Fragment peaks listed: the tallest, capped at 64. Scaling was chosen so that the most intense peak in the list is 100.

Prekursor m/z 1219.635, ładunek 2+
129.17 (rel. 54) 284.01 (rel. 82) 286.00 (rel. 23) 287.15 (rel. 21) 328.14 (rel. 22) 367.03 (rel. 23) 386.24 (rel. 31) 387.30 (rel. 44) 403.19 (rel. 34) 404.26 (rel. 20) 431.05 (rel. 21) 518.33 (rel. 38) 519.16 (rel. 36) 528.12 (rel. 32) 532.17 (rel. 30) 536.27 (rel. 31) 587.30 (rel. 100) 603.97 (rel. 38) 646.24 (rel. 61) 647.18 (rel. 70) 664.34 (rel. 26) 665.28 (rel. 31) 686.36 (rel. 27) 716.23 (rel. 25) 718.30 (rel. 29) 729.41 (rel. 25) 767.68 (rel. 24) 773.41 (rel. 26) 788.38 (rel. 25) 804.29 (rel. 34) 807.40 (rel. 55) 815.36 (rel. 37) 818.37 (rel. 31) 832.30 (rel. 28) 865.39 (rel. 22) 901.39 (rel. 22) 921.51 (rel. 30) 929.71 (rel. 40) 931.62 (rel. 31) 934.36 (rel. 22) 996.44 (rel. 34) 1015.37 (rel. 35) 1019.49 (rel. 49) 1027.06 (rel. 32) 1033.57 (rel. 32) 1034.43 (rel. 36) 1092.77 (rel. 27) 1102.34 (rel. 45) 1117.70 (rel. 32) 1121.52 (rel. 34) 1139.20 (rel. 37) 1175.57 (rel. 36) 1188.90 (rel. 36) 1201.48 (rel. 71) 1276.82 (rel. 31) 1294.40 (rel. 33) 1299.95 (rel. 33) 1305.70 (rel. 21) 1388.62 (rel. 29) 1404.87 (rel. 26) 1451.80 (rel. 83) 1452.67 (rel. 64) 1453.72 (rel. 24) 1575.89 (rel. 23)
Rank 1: GYVKDADDGLKAAEVVGYPVMIK [highly likely]
Formula: C110H176N26O34S
Theoretical neutral mass: 2437.2563 Da
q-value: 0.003
Species: Xenopus laevis
Neutral mass: 2437.255 Da
Residues whose order the peaks leave open: G1-K4, D5-D8, A12-V16, G17-Y18, P19-K23
Fragment assignments:
129.17 (rel. 54)[y1-H2O+] 284.01 (rel. 82)[?] 286.00 (rel. 23)[?] 287.15 (rel. 21)[?] 328.14 (rel. 22)[?] 367.03 (rel. 23)[?] 386.24 (rel. 31)[?] 387.30 (rel. 44)[?] 403.19 (rel. 34)[?] 404.26 (rel. 20)[?] 431.05 (rel. 21)[b4-NH3+] 518.33 (rel. 38)[?] 519.16 (rel. 36)[?] 528.12 (rel. 32)[?] 532.17 (rel. 30)[?] 536.27 (rel. 31)[?] 587.30 (rel. 100)[y5+] 603.97 (rel. 38)[?] 646.24 (rel. 61)[?] 647.18 (rel. 70)[?] 664.34 (rel. 26)[?] 665.28 (rel. 31)[?] 686.36 (rel. 27)[?] 716.23 (rel. 25)[?] 718.30 (rel. 29)[?] 729.41 (rel. 25)[?] 767.68 (rel. 24)[?] 773.41 (rel. 26)[?] 788.38 (rel. 25)[y15++] 804.29 (rel. 34)[?] 807.40 (rel. 55)[y7+] 815.36 (rel. 37)[?] 818.37 (rel. 31)[?] 832.30 (rel. 28)[?] 865.39 (rel. 22)[?] 901.39 (rel. 22)[?] 921.51 (rel. 30)[b9+] 929.71 (rel. 40)[?] 931.62 (rel. 31)[?] 934.36 (rel. 22)[?] 996.44 (rel. 34)[y19++] 1015.37 (rel. 35)[?] 1019.49 (rel. 49)[?] 1027.06 (rel. 32)[?] 1033.57 (rel. 32)[?] 1034.43 (rel. 36)[b10+] 1092.77 (rel. 27)[?] 1102.34 (rel. 45)[?] 1117.70 (rel. 32)[?] 1121.52 (rel. 34)[?] 1139.20 (rel. 37)[?] 1175.57 (rel. 36)[?] 1188.90 (rel. 36)[?] 1201.48 (rel. 71)[?] 1276.82 (rel. 31)[y12+] 1294.40 (rel. 33)[?] 1299.95 (rel. 33)[?] 1305.70 (rel. 21)[?] 1388.62 (rel. 29)[?] 1404.87 (rel. 26)[y13+] 1451.80 (rel. 83)[?] 1452.67 (rel. 64)[?] 1453.72 (rel. 24)[?] 1575.89 (rel. 23)[?]

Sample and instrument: Origin (species): Xenopus laevis. Sample conditions: material: egg extract; extract: biotinylated H3.3 N-terminal tail peptide pull-down, streptavidin beads. Digestion: trypsin. The instrument in this experiment was Orbitrap Fusion; ions were fragmented by HCD. Low-resolution MS/MS; allow 0.5 m/z on fragment masses.